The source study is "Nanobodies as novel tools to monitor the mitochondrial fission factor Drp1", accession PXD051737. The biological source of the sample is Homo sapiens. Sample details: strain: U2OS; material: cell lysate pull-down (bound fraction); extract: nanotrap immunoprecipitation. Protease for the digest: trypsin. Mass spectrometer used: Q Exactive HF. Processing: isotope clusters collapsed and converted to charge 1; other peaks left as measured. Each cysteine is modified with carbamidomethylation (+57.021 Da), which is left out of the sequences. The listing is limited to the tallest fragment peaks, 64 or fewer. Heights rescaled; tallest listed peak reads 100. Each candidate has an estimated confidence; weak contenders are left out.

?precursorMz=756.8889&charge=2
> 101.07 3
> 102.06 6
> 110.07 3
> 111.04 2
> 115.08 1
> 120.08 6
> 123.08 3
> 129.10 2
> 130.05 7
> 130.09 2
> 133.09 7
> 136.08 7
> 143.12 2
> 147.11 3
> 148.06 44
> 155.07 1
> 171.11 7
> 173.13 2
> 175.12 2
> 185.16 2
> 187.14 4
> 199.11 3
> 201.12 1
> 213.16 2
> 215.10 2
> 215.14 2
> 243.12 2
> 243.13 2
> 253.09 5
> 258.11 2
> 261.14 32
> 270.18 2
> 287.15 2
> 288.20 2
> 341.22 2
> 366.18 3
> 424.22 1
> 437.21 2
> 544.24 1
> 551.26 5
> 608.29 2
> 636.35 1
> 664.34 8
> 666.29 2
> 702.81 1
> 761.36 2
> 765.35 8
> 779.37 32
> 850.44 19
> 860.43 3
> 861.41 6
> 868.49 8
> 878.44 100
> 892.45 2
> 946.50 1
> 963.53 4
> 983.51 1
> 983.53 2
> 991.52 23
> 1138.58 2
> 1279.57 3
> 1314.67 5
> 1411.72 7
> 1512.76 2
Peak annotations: 136.08: Imm-Y, 171.11: a_2, 175.12: y_1, 199.11: b_2, 868.49: y_8, 983.51: y_9, 1314.67: y_12, 1411.72: y_13, 1512.76: parent
Top candidate: TPPYADPSLQ[Deamidated]APVR [30%]
Precursor neutral mass: 1511.763 Da